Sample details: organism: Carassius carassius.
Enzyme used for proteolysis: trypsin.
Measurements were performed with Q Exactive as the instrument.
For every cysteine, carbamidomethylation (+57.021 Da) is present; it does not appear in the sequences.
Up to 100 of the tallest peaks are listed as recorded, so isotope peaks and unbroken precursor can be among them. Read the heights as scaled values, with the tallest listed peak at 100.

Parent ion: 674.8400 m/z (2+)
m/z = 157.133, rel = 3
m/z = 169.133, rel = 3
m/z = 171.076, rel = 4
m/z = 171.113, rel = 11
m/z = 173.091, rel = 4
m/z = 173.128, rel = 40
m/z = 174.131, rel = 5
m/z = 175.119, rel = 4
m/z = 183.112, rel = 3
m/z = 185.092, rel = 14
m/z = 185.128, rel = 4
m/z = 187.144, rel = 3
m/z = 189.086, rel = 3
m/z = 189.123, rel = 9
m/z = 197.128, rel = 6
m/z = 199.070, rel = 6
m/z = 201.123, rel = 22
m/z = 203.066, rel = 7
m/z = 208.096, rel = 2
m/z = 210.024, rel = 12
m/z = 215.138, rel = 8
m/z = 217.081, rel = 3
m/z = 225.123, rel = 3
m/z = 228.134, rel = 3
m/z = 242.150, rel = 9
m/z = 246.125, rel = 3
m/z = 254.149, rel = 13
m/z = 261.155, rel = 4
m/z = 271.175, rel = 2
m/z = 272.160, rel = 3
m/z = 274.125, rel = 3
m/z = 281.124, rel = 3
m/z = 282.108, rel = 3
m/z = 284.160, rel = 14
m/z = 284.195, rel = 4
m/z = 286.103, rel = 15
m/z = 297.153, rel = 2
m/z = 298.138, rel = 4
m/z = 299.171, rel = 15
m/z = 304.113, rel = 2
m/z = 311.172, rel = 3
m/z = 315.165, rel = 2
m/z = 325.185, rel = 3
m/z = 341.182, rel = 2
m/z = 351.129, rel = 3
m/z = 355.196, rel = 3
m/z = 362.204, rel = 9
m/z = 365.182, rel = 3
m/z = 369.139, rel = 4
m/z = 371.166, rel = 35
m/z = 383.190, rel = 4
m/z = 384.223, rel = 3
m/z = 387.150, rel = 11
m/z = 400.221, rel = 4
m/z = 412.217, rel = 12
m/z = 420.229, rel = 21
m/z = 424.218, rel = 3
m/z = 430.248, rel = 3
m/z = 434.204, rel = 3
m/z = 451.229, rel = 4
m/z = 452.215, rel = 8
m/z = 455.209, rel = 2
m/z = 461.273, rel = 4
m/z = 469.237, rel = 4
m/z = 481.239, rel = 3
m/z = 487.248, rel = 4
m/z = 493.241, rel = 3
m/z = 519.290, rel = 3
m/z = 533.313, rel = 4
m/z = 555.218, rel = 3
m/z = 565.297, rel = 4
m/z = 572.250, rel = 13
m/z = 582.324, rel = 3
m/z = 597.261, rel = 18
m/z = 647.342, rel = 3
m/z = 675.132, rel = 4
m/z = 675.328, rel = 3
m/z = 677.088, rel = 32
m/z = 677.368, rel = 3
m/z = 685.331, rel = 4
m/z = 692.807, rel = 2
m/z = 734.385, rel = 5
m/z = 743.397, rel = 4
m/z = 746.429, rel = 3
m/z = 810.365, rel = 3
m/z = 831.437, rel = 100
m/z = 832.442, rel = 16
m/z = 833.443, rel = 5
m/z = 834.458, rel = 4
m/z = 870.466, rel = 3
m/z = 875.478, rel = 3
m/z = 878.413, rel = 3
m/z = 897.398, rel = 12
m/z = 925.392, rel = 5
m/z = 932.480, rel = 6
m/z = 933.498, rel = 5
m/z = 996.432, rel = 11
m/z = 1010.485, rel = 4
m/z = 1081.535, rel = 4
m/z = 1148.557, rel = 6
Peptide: ISDTTPSNLCIK
Estimated probability: 99%
Also possible: nothing close
Molecular formula: C56H97N15O21S
Theoretical neutral mass: 1347.6704 Da
Share of listed intensity explained: 39%
Bond coverage: 6 of 11
Neutral mass: 1347.665 Da
Order not fixed by the main ion series: I1-S2, D3-T4, S7-N8, C10-K12
Peak annotations: 420.23 (y3) | 533.31 (y4) | 734.39 (y6) | 831.44 (y7) | 932.48 (y8) | 1148.56 (y10) | 201.12 (b2) | 183.11 (b2-18) | 298.14 (b3-18) | 173.13 (a2) | 286.10 (internal SDT-18) | 297.15 (internal SNL-18) | 304.11 (internal SDT) | 315.17 (internal SNL) | 412.22 (internal PSNL) | 572.25 (internal PSNLC) | 685.33 (internal PSNLCI) | 174.13 (a2 isotope) | 832.44 (y7 isotope) | 833.44 (y7 2nd isotope)